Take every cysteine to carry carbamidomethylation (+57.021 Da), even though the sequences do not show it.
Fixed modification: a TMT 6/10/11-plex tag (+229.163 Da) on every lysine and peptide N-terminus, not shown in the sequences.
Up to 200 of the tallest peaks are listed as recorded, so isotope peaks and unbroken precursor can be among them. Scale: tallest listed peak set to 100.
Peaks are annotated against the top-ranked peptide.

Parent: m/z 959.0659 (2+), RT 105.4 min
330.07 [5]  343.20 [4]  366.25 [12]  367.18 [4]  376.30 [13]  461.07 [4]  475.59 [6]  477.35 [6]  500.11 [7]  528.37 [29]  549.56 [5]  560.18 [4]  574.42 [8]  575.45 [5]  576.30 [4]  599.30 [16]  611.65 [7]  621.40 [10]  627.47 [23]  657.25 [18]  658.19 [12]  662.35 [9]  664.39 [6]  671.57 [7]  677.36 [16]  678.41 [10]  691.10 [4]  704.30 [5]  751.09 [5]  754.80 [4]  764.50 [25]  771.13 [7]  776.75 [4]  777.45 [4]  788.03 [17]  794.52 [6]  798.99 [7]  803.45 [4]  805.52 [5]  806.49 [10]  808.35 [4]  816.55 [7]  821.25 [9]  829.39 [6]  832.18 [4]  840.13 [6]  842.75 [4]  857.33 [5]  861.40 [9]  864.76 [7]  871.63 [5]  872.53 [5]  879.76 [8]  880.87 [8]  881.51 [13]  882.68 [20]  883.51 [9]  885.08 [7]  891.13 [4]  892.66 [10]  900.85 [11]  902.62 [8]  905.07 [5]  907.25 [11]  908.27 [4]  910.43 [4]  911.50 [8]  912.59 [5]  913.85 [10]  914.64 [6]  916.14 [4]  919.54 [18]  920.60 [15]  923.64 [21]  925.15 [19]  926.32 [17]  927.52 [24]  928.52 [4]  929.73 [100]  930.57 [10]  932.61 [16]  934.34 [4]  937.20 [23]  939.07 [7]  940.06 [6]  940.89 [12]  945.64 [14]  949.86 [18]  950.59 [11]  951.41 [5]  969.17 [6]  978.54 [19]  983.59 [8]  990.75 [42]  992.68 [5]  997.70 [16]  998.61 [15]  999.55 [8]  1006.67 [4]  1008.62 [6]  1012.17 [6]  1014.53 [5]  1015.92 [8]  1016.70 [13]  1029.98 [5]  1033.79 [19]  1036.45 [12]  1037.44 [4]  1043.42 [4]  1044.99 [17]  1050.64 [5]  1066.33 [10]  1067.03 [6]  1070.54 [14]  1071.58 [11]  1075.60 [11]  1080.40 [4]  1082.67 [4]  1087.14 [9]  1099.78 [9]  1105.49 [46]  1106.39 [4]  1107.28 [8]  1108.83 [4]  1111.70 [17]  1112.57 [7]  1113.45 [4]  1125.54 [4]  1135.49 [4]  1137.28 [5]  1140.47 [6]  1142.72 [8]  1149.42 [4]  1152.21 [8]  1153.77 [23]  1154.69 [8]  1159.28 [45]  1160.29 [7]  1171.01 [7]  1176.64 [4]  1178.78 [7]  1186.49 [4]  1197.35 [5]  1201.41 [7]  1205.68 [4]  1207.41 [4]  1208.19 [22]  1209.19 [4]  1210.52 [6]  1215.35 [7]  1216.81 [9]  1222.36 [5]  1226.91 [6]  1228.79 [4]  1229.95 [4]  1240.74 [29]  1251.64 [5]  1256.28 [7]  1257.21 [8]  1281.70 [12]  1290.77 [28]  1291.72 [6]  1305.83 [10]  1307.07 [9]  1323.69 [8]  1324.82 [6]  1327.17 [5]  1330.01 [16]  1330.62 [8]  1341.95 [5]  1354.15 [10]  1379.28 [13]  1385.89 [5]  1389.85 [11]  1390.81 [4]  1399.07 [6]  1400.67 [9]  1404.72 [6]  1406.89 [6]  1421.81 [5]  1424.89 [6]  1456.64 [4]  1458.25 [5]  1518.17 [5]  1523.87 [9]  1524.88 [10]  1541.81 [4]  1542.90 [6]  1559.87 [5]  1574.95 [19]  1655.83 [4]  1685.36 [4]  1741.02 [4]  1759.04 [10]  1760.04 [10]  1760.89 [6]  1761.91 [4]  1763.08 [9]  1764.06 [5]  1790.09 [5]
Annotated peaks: 990.75 [y(7)], 528.37 [b(3)], 1240.74 [b(9)], 1290.77 [y(9)], 764.50 [b(5)], 927.52 [b(6)], 1153.77 [y(8)], 627.47 [b(4)], 1574.95 [y(12)], 919.54 [y(6)], 1111.70 [b(8)], 788.03 [y(12) 2+], 677.36 [y(4)], 376.30 [y(1)], 1389.85 [y(10)], 1524.88 [b(12)-NH3], 806.49 [y(5)], 1523.87 [b(12)-H2O], 1154.69 [y(8) isotope], 902.62 [y(6)-NH3], 1323.69 [b(10)-H2O], 1112.57 [b(8) isotope], 1424.89 [b(11)-H2O], 1291.72 [y(9) isotope], 1541.81 [b(12)], 928.52 [b(6) isotope], 1390.81 [y(10) isotope]
Candidate sequences:
- IGQVHYALETTVK	0.99
PTMs: only the fixed ones
Chemical formula: C82[13C]8H147N19[15N]2O24
Monoisotopic mass: 1916.1137 Da
Mass error: +1.9 ppm
Intensity explained: 22%
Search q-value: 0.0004
From protein: Leucyl-cystinyl aminopeptidase (LNPEP, Q9UIQ6)
Protein positions: 387-399
Residues whose order the peaks leave open: G2-Q3, T10-V12

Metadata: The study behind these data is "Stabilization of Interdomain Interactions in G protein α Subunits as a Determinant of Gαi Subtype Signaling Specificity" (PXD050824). Sampled organism(s): Homo sapiens. Enzyme used for proteolysis: trypsin. For these measurements the instrument was Orbitrap Fusion and fragmentation was done by CID. Expect fragment mass errors of up to 0.5 m/z.